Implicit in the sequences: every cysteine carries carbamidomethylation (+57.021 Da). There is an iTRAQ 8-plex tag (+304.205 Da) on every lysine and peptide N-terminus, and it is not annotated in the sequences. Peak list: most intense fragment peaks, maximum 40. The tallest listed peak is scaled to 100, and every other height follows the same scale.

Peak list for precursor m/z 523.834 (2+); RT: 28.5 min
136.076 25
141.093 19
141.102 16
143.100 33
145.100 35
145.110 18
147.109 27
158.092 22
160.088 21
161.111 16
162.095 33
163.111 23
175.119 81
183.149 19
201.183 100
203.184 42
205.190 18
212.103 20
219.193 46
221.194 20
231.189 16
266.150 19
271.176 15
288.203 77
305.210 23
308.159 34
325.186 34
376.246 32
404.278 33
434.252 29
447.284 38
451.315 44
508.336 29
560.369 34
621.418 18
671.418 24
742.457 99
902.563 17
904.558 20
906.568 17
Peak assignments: 158.092 [y1-NH3]; 175.119 [y1]; 271.176 [y2-NH3]; 288.203 [y2]; 305.210 [intact tag]; 376.246 [b1]; 447.284 [b2]; 560.369 [b3]; 671.418 [y6]
Candidate sequences:
#1 AAIQALR (45%)
#2 AALQAIR (45%)
The sequence fits with Ile and with Leu.

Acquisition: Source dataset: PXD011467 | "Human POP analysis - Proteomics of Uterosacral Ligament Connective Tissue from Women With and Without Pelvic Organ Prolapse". The analysed material came from Homo sapiens. Conditions of this sample: material: uterosacral ligament connective tissue. The peptides result from digestion with trypsin. The measurements were made on Q Exactive.